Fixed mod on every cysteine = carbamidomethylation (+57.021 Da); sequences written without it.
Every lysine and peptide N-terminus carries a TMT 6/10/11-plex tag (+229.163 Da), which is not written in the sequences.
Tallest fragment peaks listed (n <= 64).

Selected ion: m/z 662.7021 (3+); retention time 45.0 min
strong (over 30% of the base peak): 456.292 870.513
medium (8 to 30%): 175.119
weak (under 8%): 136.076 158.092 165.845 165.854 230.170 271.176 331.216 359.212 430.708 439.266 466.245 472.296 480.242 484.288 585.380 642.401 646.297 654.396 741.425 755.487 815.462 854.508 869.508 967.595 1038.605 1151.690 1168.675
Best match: THYDNVVLPLLESTR - fairly high, 90%
Mods: only the fixed ones; Formula: C86[13C]4H145N22[15N]O27; Precursor error: +3.0 ppm; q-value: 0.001; Species: Oceanidesulfovibrio marinus; Residues the ladder does not order: H2-N5, V7-L8, P9-T14
Matched peaks: 136.076 (imm. Y), 158.092 (y1-NH3), 175.119 (y1), 230.170 (intact tag), 331.216 (b1), 430.708 (b5(2+)), 480.242 (b6(2+)), 815.462 (y7)

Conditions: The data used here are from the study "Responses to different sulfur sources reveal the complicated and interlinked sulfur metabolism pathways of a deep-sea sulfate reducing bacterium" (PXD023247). Species of origin: Oceanidesulfovibrio marinus. The sample: run type: fraction series; strain: CS1; material: cells. Digested with trypsin. Setup: Q Exactive Plus, HCD.